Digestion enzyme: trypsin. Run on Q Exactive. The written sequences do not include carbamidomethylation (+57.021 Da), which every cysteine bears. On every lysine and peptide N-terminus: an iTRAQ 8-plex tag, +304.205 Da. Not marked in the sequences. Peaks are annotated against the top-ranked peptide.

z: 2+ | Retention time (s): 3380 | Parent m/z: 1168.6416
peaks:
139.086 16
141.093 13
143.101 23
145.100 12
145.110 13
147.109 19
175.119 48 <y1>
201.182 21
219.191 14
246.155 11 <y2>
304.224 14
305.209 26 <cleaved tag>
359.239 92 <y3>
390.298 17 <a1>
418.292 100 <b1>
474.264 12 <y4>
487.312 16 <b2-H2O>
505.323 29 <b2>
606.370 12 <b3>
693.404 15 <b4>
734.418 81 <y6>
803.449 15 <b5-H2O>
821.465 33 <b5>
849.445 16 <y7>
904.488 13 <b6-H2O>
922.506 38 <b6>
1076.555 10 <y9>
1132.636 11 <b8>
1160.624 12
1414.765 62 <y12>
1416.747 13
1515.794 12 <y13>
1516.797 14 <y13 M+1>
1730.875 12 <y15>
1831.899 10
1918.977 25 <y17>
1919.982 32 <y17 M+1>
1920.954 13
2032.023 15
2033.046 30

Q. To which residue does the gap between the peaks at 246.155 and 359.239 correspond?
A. The spacing comes out at 113.084. That corresponds to leucine or isoleucine (L/I), residue mass 113.084.

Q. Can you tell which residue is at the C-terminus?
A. Arginine (R).

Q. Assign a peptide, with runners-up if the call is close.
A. LSTSQTPLQQVDLFDLAR (99%)

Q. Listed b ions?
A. b1, b2, b3, b4, b5, b6 and b8.

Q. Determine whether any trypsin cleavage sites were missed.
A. It has none.

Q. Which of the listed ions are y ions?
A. y1, y2, y3, y4, y6, y7, y9, y12, y13, y15 and y17.

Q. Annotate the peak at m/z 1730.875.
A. m/z 1730.875 corresponds to y15, i.e. the last 15 residues (SQTPLQQVDLFDLAR), charge 1+.